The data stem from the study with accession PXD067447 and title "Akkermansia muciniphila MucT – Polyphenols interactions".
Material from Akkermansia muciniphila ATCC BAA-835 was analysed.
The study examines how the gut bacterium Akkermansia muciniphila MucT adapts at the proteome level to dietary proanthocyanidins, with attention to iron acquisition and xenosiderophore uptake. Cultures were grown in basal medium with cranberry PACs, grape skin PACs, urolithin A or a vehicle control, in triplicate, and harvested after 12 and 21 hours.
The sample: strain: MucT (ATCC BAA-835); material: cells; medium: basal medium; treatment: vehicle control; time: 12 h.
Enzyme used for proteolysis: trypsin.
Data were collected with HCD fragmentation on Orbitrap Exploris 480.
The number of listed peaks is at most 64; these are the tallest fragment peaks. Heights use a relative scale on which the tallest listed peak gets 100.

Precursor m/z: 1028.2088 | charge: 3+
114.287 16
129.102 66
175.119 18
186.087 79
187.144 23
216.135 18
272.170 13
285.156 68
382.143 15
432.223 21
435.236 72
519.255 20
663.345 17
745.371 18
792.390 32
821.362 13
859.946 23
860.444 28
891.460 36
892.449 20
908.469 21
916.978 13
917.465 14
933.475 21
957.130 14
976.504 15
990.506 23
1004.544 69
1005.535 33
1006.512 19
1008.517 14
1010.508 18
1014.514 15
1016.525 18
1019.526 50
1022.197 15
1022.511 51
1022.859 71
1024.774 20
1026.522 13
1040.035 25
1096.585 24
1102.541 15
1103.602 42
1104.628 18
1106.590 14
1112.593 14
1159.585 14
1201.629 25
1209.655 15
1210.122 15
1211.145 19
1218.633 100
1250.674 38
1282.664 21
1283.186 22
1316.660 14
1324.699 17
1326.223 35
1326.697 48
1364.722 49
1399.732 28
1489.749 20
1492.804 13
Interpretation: ANVFSKPDFQKEAQKNFVLVELDYPR (confidence 99%)
Molecular formula: C142H216N36O41
Theoretical neutral mass: 3081.5924 Da
Explained intensity: 57%
Species: Akkermansia muciniphila
Peak assignments:
| m/z | ion |
|---|---|
| 175.119 | y1 |
| 272.170 | y2 |
| 435.236 | y3 |
| 663.345 | y5 |
| 792.390 | y6 |
| 891.460 | y7 |
| 1004.544 | y8 |
| 1103.602 | y9 |
| 1250.674 | y10 |
| 1364.722 | y11 |
| 1492.804 | y12 |
| 1112.593 | y18++ |
| 1218.633 | y20++ |
| 1282.664 | y21++ |
| 1399.732 | y23++ |
| 186.087 | b2 |
| 285.156 | b3 |
| 432.223 | b4 |
| 519.255 | b5 |
| 1006.512 | b9 |
| 859.946 | b15++ |
| 916.978 | b16++ |
| 990.506 | b17++ |
| 1040.035 | b18++ |
| 1096.585 | b19++ |
| 1324.699 | b23++ |
| 1210.122 | y20-NH3++ |
| 908.469 | b16-NH3++ |
| 1201.629 | b21-H2O++ |
| 1022.197 | parent-H2O+++ |
| 216.135 | internal SK |
| 860.444 | b15++ 13C |